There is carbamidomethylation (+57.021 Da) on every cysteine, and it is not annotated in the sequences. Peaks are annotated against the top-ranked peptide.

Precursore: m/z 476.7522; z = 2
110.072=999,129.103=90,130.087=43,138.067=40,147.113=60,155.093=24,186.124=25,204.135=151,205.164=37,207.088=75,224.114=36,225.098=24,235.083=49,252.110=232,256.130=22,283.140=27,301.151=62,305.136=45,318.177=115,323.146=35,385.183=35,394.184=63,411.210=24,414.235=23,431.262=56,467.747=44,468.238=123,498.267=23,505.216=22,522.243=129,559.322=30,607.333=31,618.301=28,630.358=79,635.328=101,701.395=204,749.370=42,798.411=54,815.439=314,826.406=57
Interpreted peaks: 110.072 = H immonium; 815.439 = y8+; 252.110 = b2+; 701.395 = y7+; 204.135 = y2+; 522.243 = b5+; 468.238 = parent-NH3++; 318.177 = y3+; 635.328 = b6+; 129.103 = y1-H2O+; 630.358 = y6+; 394.184 = b4+; 301.151 = y3-NH3+; 147.113 = y1+; 431.262 = y4+; 798.411 = y8-NH3+; 235.083 = b2-NH3+; 305.136 = b3-H2O+; 467.747 = parent-H2O++; 130.087 = y1-NH3+; 749.370 = b7+; 224.114 = a2+; 323.146 = b3+; 385.183 = internal NAAQ; 607.333 = a6+; 559.322 = y5+; 618.301 = b6-NH3+; 186.124 = y2-H2O+; 414.235 = y4-NH3+; 505.216 = b5-NH3+
Proposed peptide: HNAAQINGK
How sure: 0.99
Other contenders: n/a
Modified residues: none
Theoretical neutral mass: 951.4886 Da
Share of listed intensity explained: 90%
Bonds covered: 8 of 8
Residues the ladder does not order: none

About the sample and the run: The sample material stems from Homo sapiens. Sample details: strain: U2OS; material: cells; method: Q Exactive HF; fraction: F1. Protease used: trypsin. The spectra were recorded with HCD fragmentation.